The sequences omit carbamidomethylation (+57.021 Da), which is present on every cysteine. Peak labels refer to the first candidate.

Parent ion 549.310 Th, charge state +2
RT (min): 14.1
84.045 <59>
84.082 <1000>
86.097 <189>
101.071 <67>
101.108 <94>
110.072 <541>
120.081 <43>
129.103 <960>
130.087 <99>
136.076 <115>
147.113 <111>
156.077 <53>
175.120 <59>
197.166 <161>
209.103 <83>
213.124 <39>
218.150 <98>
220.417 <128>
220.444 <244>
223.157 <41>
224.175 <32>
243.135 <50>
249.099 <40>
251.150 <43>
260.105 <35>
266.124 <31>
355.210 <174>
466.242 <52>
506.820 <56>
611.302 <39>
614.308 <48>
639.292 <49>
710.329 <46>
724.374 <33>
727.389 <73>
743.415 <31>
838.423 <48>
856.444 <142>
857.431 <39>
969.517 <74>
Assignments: 84.05: immonium E-H2O, 84.08: immonium K-NH3, 86.10: immonium L/I, 101.07: immonium Q, 101.11: a1, 110.07: immonium H, 129.10: y1-H2O, 130.09: y1-NH3, 147.11: y1, 218.15: y2, 224.18: b2-H2O, 355.21: y3, 466.24: y4-NH3, 614.31: y5, 727.39: y6, 743.42: b6, 838.42: y7-H2O, 856.44: y7, 969.52: y8
Proposed sequence: KIELMQHAK (confident)
Calculated monoisotopic mass: 1096.6063 Da; Protein: Large ribosomal subunit protein eL43 (RPL37A, O96184); Residues: 28-36; Taxon: Plasmodium falciparum; Order not fixed by the main ion series: M5-Q6

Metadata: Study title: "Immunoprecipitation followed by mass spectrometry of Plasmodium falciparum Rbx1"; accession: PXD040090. The biological material was derived from Plasmodium falciparum 3D7. Proteins were proteolysed with trypsin. The measurements used Q Exactive HF as the mass spectrometer and HCD for fragmentation.